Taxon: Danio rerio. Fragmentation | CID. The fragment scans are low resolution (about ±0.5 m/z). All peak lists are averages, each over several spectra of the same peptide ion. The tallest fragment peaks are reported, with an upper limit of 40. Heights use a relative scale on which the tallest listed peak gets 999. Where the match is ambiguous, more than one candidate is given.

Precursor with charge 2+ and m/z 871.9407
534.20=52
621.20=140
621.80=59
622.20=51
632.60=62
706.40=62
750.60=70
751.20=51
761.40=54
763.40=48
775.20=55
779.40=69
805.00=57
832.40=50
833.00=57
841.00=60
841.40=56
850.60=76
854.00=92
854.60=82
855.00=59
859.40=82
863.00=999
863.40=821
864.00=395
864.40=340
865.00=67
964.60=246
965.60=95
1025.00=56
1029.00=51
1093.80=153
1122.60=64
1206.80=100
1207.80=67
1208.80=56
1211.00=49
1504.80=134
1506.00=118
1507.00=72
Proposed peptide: HTGQLLETIESVMER
Probability: 0.99
Alternatives: none
Order not fixed by the main ion series: H1-T2, G3-L5, T8-I9, V12-R15
Explained peaks:
534.20: y4
621.20: y5 +S
750.60: y6 +E
964.60: y8 +TI
1093.80: y9 +E
1206.80: y10 +L
1504.80: y13 +GQL
779.40: b7
1122.60: b10 +TIE
761.40: b7-H2O
863.00: precursor-H2O 2+
965.60: y8 iso1
1207.80: y10 iso1
1506.00: y13 iso1